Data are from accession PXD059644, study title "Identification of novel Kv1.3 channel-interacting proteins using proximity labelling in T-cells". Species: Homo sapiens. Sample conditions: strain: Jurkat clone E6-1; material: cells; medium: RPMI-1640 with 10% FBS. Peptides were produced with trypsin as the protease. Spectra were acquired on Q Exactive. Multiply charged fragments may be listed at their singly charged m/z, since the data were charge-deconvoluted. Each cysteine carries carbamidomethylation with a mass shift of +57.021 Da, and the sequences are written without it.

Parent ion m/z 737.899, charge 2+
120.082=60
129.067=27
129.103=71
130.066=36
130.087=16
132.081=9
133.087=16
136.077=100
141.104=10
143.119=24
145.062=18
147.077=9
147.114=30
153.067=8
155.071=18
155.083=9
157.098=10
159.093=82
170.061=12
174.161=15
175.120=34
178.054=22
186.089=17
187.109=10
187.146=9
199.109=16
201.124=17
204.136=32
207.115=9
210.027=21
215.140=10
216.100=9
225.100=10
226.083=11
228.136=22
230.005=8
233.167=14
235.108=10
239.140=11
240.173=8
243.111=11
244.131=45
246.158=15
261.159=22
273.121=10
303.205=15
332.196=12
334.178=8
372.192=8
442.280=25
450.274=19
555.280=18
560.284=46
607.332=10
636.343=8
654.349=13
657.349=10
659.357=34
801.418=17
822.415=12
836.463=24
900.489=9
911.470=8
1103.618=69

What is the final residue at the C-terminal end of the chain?
K, that is, lysine.

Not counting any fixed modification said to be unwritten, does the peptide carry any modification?
No modifications to list.

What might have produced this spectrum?
* SGVQPGIGTEVFVGK	99%

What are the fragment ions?
* 120.082 = immonium F
* 129.103 = y1-H2O
* 130.087 = y1-NH3
* 145.062 = b2
* 147.114 = y1
* 187.109 = y2-NH3
* 204.136 = y2
* 228.136 = internal GIG
* 244.131 = b3
* 303.205 = y3
* 372.192 = b4
* 450.274 = y4
* 555.280 = internal PGIGTE
* 607.332 = y12-H2O²⁺
* 836.463 = y8
* 1103.618 = y11

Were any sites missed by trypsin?
No.